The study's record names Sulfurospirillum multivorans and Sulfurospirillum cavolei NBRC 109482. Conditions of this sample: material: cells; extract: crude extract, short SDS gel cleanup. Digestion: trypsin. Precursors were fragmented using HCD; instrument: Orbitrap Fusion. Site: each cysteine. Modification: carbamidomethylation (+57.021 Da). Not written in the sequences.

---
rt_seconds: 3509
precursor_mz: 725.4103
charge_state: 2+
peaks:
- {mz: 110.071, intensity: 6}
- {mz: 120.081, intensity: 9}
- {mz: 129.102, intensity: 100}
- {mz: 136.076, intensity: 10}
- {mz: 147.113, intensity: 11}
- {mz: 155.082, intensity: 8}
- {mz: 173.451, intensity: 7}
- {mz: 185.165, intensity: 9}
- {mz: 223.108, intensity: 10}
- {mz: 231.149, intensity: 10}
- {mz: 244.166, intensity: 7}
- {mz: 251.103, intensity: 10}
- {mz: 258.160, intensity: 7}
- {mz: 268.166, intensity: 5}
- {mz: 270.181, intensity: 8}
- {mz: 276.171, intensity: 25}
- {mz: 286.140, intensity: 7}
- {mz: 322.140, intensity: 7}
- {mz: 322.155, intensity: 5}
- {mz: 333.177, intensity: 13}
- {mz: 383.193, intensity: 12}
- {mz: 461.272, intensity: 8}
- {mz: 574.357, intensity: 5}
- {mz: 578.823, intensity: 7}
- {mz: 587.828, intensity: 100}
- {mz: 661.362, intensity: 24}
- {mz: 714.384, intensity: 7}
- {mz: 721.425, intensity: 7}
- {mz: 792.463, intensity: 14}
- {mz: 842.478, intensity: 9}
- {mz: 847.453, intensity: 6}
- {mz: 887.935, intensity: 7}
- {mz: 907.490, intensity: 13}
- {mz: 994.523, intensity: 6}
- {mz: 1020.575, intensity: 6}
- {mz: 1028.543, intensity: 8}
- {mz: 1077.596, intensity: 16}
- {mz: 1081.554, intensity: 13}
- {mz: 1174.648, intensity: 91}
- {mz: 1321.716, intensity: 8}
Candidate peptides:
1) KFPGLDAFLKGEK (prob. 99%)
Calculated mass: 1448.8028 Da
Error: +2.3 ppm
Intensity explained: 46%
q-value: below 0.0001
Organism: Sulfurospirillum multivorans
Neutral mass: 1448.806 Da
Residues whose order the peaks leave open: G11-E12
Fragment matches: {"120.081": "imm. F", "129.102": "y1-H2O", "147.113": "y1", "155.082": "internal-PG", "258.160": "b2-H2O", "268.166": "internal-PGL", "276.171": "b2", "286.140": "internal-GLD", "333.177": "y3", "383.193": "internal-PGLD", "461.272": "y4", "574.357": "y5", "661.362": "y12²⁺", "721.425": "y6", "792.463": "y7", "907.490": "y8", "1020.575": "y9", "1077.596": "y10", "1321.716": "y12"}